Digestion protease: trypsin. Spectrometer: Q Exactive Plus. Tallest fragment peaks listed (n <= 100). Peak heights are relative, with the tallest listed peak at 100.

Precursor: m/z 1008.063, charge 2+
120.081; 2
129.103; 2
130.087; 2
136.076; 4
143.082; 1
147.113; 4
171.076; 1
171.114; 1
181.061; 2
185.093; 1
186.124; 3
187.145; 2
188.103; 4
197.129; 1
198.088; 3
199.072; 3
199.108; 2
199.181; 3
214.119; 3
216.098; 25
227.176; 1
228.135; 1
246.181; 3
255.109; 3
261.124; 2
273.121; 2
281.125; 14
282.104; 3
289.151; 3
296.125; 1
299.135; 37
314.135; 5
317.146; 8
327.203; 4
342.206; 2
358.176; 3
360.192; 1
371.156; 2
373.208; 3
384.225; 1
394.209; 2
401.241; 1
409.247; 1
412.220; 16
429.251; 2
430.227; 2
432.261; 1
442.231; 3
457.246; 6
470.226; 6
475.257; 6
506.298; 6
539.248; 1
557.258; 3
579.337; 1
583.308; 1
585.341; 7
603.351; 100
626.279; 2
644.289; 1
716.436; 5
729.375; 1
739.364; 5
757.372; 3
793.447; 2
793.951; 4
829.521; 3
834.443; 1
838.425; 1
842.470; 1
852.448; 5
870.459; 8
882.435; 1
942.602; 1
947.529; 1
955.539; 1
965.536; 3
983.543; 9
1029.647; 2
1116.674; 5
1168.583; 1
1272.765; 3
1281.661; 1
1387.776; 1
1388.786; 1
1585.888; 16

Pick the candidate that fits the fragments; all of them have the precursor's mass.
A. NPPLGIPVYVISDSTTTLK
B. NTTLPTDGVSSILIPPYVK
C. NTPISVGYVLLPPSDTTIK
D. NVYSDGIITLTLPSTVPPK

Choose B, NTTLPTDGVSSILIPPYVK. b and y ions that find a matching peak: 1 for A, 17 for B, 2 for C and 2 for D.

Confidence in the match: almost certain
Fragment annotation: 129.103 -> y1-H2O | 130.087 -> y1-NH3 | 136.076 -> Y immonium | 147.113 -> y1 | 171.114 -> int PT-CO | 188.103 -> a2 | 198.088 -> b2-H2O | 199.072 -> b2-NH3 | 199.108 -> int PT | 199.181 -> int IL-CO | 216.098 -> b2 | 227.176 -> int IL | 246.181 -> y2 | 261.124 -> int PY | 289.151 -> a3 | 296.125 -> int PTD-H2O | 299.135 -> b3-H2O | 314.135 -> int PTD | 317.146 -> b3 | 358.176 -> int PPY | 360.192 -> int PYV | 371.156 -> int PTDG | 401.241 -> int SSIL | 409.247 -> y3 | 412.220 -> b4-H2O | 430.227 -> b4 | 457.246 -> int PPYV | 470.226 -> int PTDGV | 506.298 -> y4 | 557.258 -> int PTDGVS | 603.351 -> y5 | 716.436 -> y6 | 793.447 -> y15++ | 793.951 -> y15++ M+1 | 829.521 -> y7 | 942.602 -> y8 | 1029.647 -> y9 | 1116.674 -> y10 | 1168.583 -> b12-H2O | 1272.765 -> y12 | 1281.661 -> b13-H2O | 1387.776 -> y13 | 1388.786 -> y13 M+1 | 1585.888 -> y15